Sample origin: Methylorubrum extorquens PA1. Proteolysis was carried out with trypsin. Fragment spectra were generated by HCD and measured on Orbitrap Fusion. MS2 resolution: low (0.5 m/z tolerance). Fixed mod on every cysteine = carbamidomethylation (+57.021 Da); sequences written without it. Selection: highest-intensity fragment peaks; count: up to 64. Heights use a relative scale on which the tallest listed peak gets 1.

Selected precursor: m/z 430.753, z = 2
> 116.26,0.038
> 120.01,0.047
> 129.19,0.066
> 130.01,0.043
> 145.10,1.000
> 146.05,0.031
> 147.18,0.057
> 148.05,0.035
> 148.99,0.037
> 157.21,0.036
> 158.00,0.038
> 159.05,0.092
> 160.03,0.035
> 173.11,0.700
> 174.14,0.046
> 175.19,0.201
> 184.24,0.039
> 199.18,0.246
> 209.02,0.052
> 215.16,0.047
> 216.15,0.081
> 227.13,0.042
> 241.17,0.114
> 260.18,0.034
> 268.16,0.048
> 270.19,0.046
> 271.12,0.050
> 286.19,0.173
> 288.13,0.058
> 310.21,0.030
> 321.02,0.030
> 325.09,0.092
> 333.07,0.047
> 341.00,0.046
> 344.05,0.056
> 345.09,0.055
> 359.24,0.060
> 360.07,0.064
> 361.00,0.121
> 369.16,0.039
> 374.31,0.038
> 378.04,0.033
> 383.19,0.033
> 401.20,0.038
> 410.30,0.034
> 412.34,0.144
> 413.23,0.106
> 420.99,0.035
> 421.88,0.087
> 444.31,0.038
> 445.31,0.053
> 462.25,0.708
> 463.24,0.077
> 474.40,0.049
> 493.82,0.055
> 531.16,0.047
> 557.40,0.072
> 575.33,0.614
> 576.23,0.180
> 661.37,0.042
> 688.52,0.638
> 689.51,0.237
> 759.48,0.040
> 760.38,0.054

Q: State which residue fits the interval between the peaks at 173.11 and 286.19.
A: That is a gap of 113.08, so it matches leucine or isoleucine (L/I) (residue mass 113.08).

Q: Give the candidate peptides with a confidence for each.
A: TALITWR
Estimated probability: 99%
Not ruled out: nothing close

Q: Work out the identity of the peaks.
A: y1+ 175.19, y3+ 462.25, y4+ 575.33, y5+ 688.52, y6+ 759.48, b2+ 173.11, b3+ 286.19, y3-H2O+ 444.31, y4-H2O+ 557.40, b3-H2O+ 268.16, a2+ 145.10, prec-H2O++ 421.88, imm(W) 159.05, y3+ iso1 463.24, y4+ iso1 576.23, y5+ iso1 689.51

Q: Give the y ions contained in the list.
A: y1, y3, y4, y5 and y6.

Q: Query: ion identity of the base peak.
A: At m/z 145.10: a2+, corresponding to the first 2 residues (TA), charge 1+, minus CO.

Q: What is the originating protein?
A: Cytochrome c (KEC54_27485, A0AAX3WH96), residues 153 to 159; the same sequence is also encoded elsewhere (other genes: 2).

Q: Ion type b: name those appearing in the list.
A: b2 and b3.